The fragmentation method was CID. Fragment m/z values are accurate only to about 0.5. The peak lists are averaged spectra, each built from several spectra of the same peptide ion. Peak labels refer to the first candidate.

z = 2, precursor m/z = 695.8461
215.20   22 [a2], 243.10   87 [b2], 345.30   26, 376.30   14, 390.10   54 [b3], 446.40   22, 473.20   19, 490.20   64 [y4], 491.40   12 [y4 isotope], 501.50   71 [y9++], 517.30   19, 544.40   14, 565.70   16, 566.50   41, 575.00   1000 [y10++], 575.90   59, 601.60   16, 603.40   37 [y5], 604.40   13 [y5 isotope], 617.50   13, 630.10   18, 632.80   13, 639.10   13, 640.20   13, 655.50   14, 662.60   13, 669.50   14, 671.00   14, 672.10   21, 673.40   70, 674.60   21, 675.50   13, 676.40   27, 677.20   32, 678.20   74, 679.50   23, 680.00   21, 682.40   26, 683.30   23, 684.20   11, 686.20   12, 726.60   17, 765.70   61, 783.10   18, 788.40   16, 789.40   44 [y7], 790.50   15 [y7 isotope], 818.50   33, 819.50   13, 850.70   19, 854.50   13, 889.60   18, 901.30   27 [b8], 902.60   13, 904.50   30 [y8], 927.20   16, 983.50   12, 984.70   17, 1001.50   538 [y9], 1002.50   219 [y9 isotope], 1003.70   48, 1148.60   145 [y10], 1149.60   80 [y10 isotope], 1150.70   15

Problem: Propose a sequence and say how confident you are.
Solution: LEFPDVSINNDK [firm]

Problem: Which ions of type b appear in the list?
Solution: b2, b3 and b8.